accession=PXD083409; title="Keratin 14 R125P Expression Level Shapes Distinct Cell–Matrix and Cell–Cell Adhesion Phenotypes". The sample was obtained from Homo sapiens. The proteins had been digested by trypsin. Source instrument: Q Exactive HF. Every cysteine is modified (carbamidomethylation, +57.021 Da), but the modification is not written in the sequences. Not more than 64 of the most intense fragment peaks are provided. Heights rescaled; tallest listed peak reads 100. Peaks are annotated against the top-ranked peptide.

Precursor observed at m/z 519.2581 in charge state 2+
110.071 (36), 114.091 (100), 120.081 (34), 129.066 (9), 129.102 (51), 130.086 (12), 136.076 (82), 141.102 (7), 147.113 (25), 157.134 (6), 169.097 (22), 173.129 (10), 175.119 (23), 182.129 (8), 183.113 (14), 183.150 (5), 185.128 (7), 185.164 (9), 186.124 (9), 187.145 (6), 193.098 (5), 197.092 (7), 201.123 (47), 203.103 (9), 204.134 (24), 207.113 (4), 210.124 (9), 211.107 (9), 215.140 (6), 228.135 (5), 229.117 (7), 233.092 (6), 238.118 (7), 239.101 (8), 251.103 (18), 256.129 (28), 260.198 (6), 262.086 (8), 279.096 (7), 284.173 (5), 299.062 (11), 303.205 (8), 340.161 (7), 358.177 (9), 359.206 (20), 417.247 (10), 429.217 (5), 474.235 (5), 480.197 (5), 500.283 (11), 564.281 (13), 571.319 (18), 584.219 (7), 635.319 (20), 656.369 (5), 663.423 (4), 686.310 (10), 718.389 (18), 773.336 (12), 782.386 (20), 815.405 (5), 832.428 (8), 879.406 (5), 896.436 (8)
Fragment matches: 114.091 [a1], 129.102 [y1-H2O], 120.081 [imm. F], 256.129 [b2], 147.113 [y1], 204.134 [y2], 635.319 [y6], 782.386 [y7], 718.389 [y7-CH4SO], 571.319 [y6-CH4SO], 564.281 [y5], 130.086 [y1-NH3], 500.283 [y5-CH4SO], 417.247 [y4], 186.124 [y2-H2O], 896.436 [y8], 832.428 [y8-CH4SO], 303.205 [y3], 239.101 [b2-NH3], 238.118 [b2-H2O], 474.235 [b4], 879.406 [y8-NH3], 228.135 [a2]
Peptide: [+42.0106]-VNFAM[+15.9949]NVGK (strong)
Modifications: acetylation on the N-terminus and oxidation on M5
Formula: C45H72N12O14S
Calculated mass: 1036.5012 Da
Precursor error: +0.5 ppm
Bond coverage: 8 of 8
Source protein: Pyruvate kinase PKM (PKM, P14618)
Location: 490-498